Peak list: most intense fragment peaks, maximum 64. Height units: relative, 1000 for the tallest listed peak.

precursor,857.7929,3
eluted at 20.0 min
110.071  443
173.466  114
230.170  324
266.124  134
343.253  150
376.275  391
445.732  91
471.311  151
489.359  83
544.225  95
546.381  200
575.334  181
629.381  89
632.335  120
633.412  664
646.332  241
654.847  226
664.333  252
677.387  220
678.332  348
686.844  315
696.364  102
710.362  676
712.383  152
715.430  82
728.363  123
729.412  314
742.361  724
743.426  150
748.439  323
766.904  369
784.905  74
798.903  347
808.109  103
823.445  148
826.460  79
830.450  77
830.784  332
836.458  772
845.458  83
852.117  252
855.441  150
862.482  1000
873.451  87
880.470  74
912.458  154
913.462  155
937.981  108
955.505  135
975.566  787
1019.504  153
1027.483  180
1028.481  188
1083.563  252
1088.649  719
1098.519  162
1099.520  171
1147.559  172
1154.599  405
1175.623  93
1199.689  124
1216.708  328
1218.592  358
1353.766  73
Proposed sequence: (tmt)-LQGTNM(ox)EQAHQLINDSGLK(tmt) (confidence 99%)
Mods: a TMT 6/10/11-plex tag on the N-terminus, oxidation on M6 and a TMT 6/10/11-plex tag on K19
Formula: C103[13C]8H185N29[15N]2O36S
Calculated mass: 2570.3528 Da
Precursor mass error: +1.6 ppm
Taxon: Chaetomium thermophilum
Precursor neutral mass: 2570.357 Da
Residues whose order the peaks leave open: G3-T4, M6-E7
What each peak is: {"imm. H": 110.071, "cleaved tag": 230.170, "internal HQ": 266.124, "b1": 343.253, "y1": 376.275, "b2": 471.311, "y2": 489.359, "y3": 546.381, "b4": 629.381, "y4": 633.412, "y10++": 677.387, "b10++": 678.332, "a5": 715.430, "b11++": 742.361, "b5": 743.426, "y5": 748.439, "b12++": 798.903, "b6-CH4SO": 826.460, "p-CH4SO+++": 836.458, "y6-NH3": 845.458, "p-NH3+++": 852.117, "b13++": 855.441, "y6": 862.482, "b14++": 912.458, "b7-CH4SO": 955.505, "y7": 975.566, "b7": 1019.504, "b8-CH4SO": 1083.563, "y8": 1088.649, "b8": 1147.559, "b9-CH4SO": 1154.599, "y9-NH3": 1199.689, "y9": 1216.708, "b9": 1218.592, "y10": 1353.766}

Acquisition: The biological source of the sample is Thermochaetoides thermophila. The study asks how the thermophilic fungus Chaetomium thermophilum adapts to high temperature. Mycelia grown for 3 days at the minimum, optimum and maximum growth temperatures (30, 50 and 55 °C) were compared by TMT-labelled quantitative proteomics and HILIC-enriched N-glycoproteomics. Sample conditions: strain: CGMCC 3.17990; material: mycelium; medium: CCM medium; time: 3 days growth; temperature: 30, 50 and 55 °C mixed in one TMT set; fraction: 3. Peptides were produced with trypsin as the protease. These are HCD spectra acquired on Q Exactive Plus.